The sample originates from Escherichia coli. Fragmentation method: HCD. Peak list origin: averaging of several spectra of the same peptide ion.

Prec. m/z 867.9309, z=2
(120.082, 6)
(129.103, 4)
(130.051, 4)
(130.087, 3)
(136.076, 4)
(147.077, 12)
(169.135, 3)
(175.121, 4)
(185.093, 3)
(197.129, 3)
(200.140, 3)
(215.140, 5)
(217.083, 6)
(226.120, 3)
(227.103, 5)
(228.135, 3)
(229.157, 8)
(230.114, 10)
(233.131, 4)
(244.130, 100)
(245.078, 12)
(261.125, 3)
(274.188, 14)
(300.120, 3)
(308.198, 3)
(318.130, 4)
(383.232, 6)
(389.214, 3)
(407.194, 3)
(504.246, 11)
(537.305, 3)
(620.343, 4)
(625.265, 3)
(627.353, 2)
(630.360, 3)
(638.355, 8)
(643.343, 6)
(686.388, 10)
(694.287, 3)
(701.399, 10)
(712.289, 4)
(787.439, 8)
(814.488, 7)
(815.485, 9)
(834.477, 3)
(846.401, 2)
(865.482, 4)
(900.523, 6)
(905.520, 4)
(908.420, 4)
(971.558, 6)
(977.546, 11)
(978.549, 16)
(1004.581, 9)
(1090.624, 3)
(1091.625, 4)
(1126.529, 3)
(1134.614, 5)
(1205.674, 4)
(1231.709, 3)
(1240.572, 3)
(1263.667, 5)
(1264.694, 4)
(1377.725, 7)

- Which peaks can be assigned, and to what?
  175.121: y1 +R | 274.188: y2 +V | 389.214: y3 +D | 630.360: y5 +QL | 701.399: y6 +A | 814.488: y7 +I | 977.546: y8 +Y | 1090.624: y9 +L | 1205.674: y10 +N[Deamidated] | 1377.725: y12 +GD | 245.078: b2 +DE | 537.305: y9-NH3++ | 217.083: a2 | 136.076: imm(Y)

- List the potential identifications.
  DELGDN[Deamidated]LYIAQLDVR (0.99)

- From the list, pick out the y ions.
  y1, y2, y3, y5, y6, y7, y8, y9, y10 and y12.